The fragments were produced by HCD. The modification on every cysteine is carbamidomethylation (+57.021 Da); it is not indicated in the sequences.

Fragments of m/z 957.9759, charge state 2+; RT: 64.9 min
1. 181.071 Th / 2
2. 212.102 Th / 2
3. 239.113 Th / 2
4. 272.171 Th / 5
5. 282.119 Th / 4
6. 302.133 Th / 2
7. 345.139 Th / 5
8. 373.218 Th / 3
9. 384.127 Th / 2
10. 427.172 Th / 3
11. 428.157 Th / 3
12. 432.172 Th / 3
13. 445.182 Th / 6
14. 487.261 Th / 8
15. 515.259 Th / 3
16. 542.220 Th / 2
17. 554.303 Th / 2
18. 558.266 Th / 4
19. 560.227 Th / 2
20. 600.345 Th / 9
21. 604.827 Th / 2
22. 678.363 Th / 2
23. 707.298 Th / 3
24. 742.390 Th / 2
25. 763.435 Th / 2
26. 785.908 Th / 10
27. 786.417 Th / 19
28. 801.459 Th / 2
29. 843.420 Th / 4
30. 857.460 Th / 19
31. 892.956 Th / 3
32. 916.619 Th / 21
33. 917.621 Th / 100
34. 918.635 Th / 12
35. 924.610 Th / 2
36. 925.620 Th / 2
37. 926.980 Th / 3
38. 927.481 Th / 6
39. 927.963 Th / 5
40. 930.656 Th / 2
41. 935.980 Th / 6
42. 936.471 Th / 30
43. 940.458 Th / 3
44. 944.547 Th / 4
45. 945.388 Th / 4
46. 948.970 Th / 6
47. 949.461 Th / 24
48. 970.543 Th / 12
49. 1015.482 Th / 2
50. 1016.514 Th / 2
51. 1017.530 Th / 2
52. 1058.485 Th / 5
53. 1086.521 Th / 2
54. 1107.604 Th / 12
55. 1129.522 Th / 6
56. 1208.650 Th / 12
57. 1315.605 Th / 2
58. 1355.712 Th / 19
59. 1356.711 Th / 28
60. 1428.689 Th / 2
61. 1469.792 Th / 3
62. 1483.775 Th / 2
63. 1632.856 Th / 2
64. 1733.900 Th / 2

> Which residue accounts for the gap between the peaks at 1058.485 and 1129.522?
A gap of 71.037 fits alanine (A), residue mass 71.037.

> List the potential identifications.
[Carbamyl]-SVDSQFTHLAWINTPR (prob. 99%)

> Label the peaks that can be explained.
1356.711 y11 iso1
949.461 precursor-NH3++
1355.712 y11
857.460 y7
786.417 y6
1208.650 y10
970.543 y8
1107.604 y9
785.908 y13++
600.345 y5
487.261 y4
948.970 precursor-H2O++
1129.522 b10
1058.485 b9
272.171 y2
345.139 b3
843.420 y14++
432.172 b4
515.259 int WINT
707.298 b6
892.956 y15++
373.218 y3
678.363 y11++
302.133 int VDS
1315.605 b11
554.303 y9++
212.102 b2-H2O
560.227 b5
239.113 int TH
1483.775 y12
1428.689 b12
742.390 y12++
542.220 b5-H2O
604.827 y10++

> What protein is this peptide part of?
Peroxiredoxin-2 (PRDX2, P32119), residues 76 to 91; number of other genes with the same peptide: 1.

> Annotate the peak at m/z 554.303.
m/z 554.303: y9++, the last 9 residues (HLAWINTPR), charge 2+.

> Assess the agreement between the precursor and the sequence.
Expected m/z 957.9765; deviation -0.6 ppm.

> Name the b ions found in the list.
b3, b4, b5, b6, b9, b10, b11 and b12.